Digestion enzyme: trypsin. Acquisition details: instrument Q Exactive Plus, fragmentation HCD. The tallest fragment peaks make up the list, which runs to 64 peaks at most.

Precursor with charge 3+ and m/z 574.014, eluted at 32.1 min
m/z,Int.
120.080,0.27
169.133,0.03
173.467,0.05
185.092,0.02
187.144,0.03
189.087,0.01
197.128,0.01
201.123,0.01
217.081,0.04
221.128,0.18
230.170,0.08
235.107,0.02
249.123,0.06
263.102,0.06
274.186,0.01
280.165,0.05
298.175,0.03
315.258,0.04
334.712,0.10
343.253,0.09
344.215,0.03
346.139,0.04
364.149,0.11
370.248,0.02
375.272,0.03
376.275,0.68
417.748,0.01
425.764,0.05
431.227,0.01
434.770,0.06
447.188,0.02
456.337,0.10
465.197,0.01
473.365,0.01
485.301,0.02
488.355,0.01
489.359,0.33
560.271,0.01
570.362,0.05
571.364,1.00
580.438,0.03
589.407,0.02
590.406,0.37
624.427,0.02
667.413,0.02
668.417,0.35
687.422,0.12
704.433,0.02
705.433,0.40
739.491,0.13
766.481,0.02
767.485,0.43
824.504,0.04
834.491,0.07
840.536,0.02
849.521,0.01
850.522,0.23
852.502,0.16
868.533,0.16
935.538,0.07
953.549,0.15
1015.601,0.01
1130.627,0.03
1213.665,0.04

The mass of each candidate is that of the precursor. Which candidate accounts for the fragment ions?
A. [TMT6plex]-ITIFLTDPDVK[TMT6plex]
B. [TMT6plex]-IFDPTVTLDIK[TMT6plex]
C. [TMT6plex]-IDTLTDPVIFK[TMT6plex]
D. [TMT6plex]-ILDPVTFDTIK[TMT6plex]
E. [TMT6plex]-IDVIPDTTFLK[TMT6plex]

D fits best. Matched fragment ions of the b and y series: 4 for A, 3 for B, 2 for C, 14 for D and 5 for E.

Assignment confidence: almost certain
Assigned peaks:
- 376.28: y1
- 489.36: y2
- 590.41: y3
- 705.43: y4
- 852.50: y5
- 953.55: y6
- 343.25: b1
- 456.34: b2
- 571.36: b3
- 668.42: b4
- 767.49: b5
- 868.53: b6
- 1015.60: b7
- 1130.63: b8
- 687.42: y4-H2O
- 344.22: y4-H2O(2+)
- 834.49: y5-H2O
- 417.75: y5-H2O(2+)
- 935.54: y6-H2O
- 850.52: b6-H2O
- 1213.67: b9-H2O
- 315.26: a1
- 739.49: a5
- 840.54: a6
- 169.13: int(PV-CO)
- 189.09: int(DT-CO)
- 197.13: int(PV)
- 201.12: int(VT)
- 217.08: int(DT)
- 221.13: int(TF-CO)
- 235.11: int(FD-CO)
- 249.12: int(TF)
- 263.10: int(FD)
- 280.17: int(PVT-H2O)
- 298.18: int(PVT)
- 346.14: int(TFD-H2O)
- 364.15: int(TFD)
- 465.20: int(TFDT)
- 560.27: int(PVTFD)
- 120.08: Imm-F
- 230.17: tag ion